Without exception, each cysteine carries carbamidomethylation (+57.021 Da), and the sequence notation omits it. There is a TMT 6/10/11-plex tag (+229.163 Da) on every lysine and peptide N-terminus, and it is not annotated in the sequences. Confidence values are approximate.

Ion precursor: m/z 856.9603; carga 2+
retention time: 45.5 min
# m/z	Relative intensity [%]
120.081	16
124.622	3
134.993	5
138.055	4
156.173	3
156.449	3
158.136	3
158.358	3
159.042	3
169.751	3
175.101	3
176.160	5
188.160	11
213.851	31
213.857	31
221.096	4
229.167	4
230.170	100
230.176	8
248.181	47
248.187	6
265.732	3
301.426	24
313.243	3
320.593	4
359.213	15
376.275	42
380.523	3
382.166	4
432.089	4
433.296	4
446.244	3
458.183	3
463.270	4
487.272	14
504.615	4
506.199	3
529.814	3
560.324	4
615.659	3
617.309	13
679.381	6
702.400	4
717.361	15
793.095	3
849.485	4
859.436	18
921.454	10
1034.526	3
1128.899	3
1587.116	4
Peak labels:
- cleaved tag, 230.170
- y1+, 376.275
- Imm-F, 120.081
- b4+, 717.361
- b1+, 359.213
- b2+, 487.272
- b6+, 921.454
- y4+, 679.381
- y6+, 849.485
- a3+, 560.324
- b7+, 1034.526
Call: EQTEFGITSDK
Match confidence: very high
Molecular formula: C69[13C]8H123N15[15N]2O26
Calculated mass: 1711.9034 Da
Precursor mass error: +1.5 ppm
Intensity explained: 43%
Backbone bonds with an ion: 7 of 10
Source protein: Inhibitor of nuclear factor kappa-B kinase subunit beta (Ikbkb, O88351)
Location: 499-509
Observed mass: 1711.906 Da

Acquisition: Origin (species): Mus musculus. The protease here was trypsin. Run on Q Exactive HF, fragmented with HCD.